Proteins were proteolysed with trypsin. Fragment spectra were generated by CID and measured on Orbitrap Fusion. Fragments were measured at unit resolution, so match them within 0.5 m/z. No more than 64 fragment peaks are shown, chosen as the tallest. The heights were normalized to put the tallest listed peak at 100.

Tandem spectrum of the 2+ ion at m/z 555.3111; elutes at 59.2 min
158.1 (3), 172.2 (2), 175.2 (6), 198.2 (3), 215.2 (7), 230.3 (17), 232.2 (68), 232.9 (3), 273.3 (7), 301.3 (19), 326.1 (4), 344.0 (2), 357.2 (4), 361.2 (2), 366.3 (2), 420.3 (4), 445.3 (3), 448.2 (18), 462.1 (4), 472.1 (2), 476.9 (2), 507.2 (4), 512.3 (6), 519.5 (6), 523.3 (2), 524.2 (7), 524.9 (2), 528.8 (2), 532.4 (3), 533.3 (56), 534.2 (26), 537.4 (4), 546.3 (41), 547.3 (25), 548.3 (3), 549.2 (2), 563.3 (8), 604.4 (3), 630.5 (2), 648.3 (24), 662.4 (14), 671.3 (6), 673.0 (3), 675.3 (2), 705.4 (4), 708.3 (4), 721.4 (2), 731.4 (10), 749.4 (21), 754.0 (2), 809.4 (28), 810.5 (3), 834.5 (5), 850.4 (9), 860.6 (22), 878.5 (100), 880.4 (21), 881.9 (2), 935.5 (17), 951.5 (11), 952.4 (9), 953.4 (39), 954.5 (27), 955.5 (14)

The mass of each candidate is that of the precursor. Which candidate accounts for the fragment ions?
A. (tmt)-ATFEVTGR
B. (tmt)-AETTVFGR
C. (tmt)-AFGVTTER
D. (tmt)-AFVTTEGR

Candidate D: (tmt)-AFVTTEGR.

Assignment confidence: 99%
Identified fragments:
158.1 → y1-NH3
175.2 → y1
215.2 → y2-NH3
232.2 → y2
301.3 → b1
361.2 → y3
420.3 → a2
445.3 → y4-NH3
448.2 → b2
462.1 → y4
546.3 → precursor-H2O(2+)
547.3 → b3
548.3 → b3 13C
563.3 → y5
630.5 → b4-H2O
648.3 → b4
662.4 → y6
731.4 → b5-H2O
749.4 → b5
809.4 → y7
810.5 → y7 13C
850.4 → a6
878.5 → b6
935.5 → b7